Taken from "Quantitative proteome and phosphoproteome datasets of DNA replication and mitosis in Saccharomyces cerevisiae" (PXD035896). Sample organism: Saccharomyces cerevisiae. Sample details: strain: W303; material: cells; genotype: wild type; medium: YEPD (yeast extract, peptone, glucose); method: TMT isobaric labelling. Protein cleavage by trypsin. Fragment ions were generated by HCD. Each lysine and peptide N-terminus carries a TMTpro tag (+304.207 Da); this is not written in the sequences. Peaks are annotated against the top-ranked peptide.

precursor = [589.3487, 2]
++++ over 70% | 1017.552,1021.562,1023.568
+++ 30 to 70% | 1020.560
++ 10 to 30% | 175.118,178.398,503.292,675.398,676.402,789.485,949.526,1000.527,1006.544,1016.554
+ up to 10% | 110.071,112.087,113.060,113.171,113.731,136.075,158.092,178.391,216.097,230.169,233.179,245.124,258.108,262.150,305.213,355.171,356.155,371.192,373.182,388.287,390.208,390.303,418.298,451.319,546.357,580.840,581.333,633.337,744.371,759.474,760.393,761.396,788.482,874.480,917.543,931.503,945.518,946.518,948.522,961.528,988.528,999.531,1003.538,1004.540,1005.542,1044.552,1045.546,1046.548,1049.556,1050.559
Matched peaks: y1 +R at 175.118 | y2 +S at 262.150 | y3 +Q at 390.208 | y4 +I at 503.292 | y6 +QE at 760.393 | b1 +L at 418.298 | b2 +Q at 546.357 | b3 +E at 675.398 | b4 +I at 788.482 | y1-NH3 at 158.092 | y2-NH3 at 245.124 | y3-NH3 at 373.182 | a1 at 390.303 | immonium R-NH3 at 112.087 | tag ion at 305.213
Matches:
- LQEIQSR | 0.90
Error: +3.5 ppm; Share of listed intensity explained: 16%; Bond coverage: 6 of 6; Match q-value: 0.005; Measured neutral mass: 1176.683 Da